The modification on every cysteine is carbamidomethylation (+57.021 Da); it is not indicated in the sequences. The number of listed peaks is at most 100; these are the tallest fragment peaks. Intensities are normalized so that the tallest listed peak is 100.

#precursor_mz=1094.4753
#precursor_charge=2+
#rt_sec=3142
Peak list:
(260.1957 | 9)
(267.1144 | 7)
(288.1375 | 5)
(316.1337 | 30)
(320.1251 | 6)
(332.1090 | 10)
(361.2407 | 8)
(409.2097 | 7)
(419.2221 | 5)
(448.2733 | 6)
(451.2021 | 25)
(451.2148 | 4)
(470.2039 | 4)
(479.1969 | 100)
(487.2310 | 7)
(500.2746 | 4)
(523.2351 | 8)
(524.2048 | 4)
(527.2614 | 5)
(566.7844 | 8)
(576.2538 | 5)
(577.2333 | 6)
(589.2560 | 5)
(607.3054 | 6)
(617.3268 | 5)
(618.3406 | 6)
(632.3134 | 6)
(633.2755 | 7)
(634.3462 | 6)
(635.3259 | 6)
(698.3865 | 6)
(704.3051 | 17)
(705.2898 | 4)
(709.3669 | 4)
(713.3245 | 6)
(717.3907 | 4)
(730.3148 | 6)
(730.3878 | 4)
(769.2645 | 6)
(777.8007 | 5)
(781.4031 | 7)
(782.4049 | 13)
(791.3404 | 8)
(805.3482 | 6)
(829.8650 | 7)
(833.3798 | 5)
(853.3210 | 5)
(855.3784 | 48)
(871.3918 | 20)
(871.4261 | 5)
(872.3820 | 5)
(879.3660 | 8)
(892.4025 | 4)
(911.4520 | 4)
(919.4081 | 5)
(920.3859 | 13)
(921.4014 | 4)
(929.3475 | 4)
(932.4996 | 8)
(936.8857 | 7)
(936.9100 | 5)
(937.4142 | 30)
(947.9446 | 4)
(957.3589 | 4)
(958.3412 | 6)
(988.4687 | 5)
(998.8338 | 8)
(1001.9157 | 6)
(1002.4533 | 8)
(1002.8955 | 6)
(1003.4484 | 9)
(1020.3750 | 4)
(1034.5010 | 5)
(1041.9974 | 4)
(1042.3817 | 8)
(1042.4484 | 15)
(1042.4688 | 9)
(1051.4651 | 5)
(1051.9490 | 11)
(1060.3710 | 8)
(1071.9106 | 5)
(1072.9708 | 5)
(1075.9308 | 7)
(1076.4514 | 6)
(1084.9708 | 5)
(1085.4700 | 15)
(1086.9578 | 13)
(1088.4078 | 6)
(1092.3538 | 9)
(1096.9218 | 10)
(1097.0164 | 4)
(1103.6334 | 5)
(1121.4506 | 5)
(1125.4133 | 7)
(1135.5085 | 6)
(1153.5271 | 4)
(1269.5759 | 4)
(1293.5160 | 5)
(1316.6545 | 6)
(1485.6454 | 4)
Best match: SPMYPGASEDNDEFAESTLK (98%)
Error: +2.1 ppm
Intensity explained: 39%
Backbone bonds with an ion: 11 of 19
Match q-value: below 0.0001
Measured neutral mass: 2186.936 Da
Stretches of unproven order: S1-M3, N11-E16, L19-K20
Matched peaks:
ion	m/z
y2	260.1957
a3	288.1375
b3	316.1337
SED internal	332.1090
y3	361.2407
y4	448.2733
a4	451.2021
b4	479.1969
b5	576.2538
b6	633.2755
b7	704.3051
b8	791.3404
y16 2+	855.3784
b9	920.3859
y17 2+	936.9100
y19-NH3 2+	1042.4484
parent-H2O 2+	1085.4700
y10-H2O	1135.5085
y10	1153.5271

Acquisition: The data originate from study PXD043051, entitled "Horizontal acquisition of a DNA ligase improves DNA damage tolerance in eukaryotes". The sample comes from Adineta vaga. The sample: material: whole animal soluble protein extract. The peptides come from proteins digested with trypsin. Instrument of acquisition: timsTOF Pro.